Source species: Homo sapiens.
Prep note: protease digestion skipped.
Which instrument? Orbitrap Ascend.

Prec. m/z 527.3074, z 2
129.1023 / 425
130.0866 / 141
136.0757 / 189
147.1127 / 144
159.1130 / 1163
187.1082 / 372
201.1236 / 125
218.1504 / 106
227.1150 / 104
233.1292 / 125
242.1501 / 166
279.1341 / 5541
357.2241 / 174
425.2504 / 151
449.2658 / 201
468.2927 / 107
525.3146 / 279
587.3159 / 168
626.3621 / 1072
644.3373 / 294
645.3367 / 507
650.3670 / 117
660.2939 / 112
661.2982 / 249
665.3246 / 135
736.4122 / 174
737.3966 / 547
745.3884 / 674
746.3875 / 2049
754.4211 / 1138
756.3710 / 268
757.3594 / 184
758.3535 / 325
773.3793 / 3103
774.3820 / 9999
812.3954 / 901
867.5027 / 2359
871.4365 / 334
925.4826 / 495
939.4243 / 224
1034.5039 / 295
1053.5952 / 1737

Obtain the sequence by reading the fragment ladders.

For precursor m/z 527.3074 and charge 2+: neutral mass 1052.600 Da.

y ions: C-terminus first, starting mass water plus a proton (19.018):
y1 147.1127: +128.0949 = K
y2 218.1504: +71.0377 = A
y4 468.2927: +250.1423 = a mass that would fit H + L/I
y5 525.3146: +57.0219 = G
y6 626.3621: +101.0475 = T
y7 754.4211: +128.0590 = Q
y8 867.5027: +113.0816 = L/I
Subtracting the last y ion from MH+: 186.10 = a mass that would fit S + V

Putting the steps together: {186.10}LQTG{250.1423}AK. This is not a full sequence. L = Leu or Ile.

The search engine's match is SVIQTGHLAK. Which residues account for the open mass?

Gap 186.10 -> SV (186.100)
Gap 250.1423 -> HL (250.143)
Its calculated mass is 1052.598 Da, and the precursor gives 1052.600.

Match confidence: 0.99
Peak annotations: 129.10 = y1-H2O, 130.09 = y1-NH3, 147.11 = y1, 159.11 = a2, 187.11 = b2, 201.12 = y2-NH3, 218.15 = y2, 425.25 = y8-H2O++, 468.29 = y4, 525.31 = y5, 626.36 = y6, 736.41 = y7-H2O, 737.40 = y7-NH3, 754.42 = y7, 867.50 = y8
Further peaks fit a co-eluting peptide: ISRETGEPY/2 at m/z 526.26, with 279.13 = y2, 357.22 = b3, 587.32 = b5, 644.34 = b6, 773.38 = b7